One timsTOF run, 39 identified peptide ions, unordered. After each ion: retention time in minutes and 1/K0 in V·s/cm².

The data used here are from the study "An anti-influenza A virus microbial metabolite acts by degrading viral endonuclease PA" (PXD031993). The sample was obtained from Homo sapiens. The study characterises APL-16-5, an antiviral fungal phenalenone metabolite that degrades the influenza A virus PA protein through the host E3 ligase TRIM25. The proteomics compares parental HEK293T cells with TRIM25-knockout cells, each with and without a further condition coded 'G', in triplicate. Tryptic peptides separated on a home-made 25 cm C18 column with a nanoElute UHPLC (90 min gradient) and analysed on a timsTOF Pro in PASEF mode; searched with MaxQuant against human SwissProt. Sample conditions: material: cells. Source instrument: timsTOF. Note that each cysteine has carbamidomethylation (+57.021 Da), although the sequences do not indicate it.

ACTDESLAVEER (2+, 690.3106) RT 19.9 min; 1/K0 = 0.975
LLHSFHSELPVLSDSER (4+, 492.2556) RT 44.9 min; 1/K0 = 0.853
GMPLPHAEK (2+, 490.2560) RT 15.0 min; 1/K0 = 0.850
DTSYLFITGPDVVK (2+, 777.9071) RT 69.8 min; 1/K0 = 1.046
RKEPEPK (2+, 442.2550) RT 0.4 min; 1/K0 = 0.829
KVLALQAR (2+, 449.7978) RT 13.9 min; 1/K0 = 0.838
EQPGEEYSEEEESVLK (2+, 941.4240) RT 37.4 min; 1/K0 = 1.164
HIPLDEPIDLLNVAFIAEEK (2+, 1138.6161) RT 87.1 min; 1/K0 = 1.273
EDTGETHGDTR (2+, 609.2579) RT 2.5 min; 1/K0 = 0.875
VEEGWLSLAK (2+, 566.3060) RT 54.5 min; 1/K0 = 0.888
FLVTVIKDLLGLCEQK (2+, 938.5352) RT 87.3 min; 1/K0 = 1.206
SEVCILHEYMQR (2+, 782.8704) RT 41.0 min; 1/K0 = 1.072
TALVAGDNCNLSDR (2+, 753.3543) RT 24.1 min; 1/K0 = 1.020
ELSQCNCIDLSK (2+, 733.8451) RT 27.3 min; 1/K0 = 1.013
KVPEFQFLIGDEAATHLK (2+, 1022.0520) RT 61.4 min; 1/K0 = 1.259
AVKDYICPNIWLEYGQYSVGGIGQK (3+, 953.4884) RT 77.9 min; 1/K0 = 1.044
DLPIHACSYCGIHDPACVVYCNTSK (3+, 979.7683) RT 49.3 min; 1/K0 = 1.038
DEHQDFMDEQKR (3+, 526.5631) RT 11.6 min; 1/K0 = 0.809
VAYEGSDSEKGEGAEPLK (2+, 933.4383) RT 15.6 min; 1/K0 = 1.143
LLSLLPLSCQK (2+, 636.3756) RT 66.6 min; 1/K0 = 0.942
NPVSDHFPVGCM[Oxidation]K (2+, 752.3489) RT 26.2 min; 1/K0 = 1.011
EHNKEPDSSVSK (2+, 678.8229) RT 6.1 min; 1/K0 = 0.949
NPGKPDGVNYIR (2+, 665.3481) RT 16.6 min; 1/K0 = 0.980
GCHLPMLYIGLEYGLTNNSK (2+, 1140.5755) RT 74.9 min; 1/K0 = 1.279
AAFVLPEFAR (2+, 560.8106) RT 65.7 min; 1/K0 = 0.882
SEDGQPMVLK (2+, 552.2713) RT 22.5 min; 1/K0 = 0.880
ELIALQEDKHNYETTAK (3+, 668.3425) RT 26.1 min; 1/K0 = 0.937
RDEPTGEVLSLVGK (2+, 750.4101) RT 46.0 min; 1/K0 = 1.044
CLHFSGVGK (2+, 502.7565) RT 19.3 min; 1/K0 = 0.852
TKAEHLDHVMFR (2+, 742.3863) RT 16.2 min; 1/K0 = 1.034
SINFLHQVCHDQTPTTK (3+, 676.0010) RT 30.4 min; 1/K0 = 0.912
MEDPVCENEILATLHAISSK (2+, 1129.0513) RT 79.7 min; 1/K0 = 1.241
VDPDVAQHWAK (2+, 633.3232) RT 24.3 min; 1/K0 = 0.975
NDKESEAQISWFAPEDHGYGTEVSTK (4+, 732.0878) RT 48.3 min; 1/K0 = 0.980
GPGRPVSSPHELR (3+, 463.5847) RT 7.9 min; 1/K0 = 0.817
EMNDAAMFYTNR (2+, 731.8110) RT 40.5 min; 1/K0 = 1.006
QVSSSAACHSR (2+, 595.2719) RT 6.2 min; 1/K0 = 0.924
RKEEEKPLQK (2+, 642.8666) RT 2.7 min; 1/K0 = 0.922
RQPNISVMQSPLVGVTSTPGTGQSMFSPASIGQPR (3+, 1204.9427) RT 71.5 min; 1/K0 = 1.137